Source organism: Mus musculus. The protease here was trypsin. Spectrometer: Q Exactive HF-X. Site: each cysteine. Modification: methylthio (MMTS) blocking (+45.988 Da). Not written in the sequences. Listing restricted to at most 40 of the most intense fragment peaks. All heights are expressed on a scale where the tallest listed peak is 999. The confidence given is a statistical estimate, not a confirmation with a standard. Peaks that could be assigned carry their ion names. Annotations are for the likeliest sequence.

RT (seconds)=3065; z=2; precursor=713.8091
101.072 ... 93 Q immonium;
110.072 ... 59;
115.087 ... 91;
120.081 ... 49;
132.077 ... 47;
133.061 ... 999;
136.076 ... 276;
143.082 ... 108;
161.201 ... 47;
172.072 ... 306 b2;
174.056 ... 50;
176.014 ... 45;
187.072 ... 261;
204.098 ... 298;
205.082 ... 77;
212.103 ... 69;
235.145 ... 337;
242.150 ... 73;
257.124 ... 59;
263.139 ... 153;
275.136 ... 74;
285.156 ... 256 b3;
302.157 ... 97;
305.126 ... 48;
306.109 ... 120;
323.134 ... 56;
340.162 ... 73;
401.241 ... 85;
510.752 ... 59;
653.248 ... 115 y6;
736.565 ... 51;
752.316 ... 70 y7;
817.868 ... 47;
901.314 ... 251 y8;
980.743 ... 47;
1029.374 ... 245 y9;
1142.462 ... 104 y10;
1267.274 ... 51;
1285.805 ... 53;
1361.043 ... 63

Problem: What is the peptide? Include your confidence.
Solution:
1. GNLLQCVCTGNGR (0.99)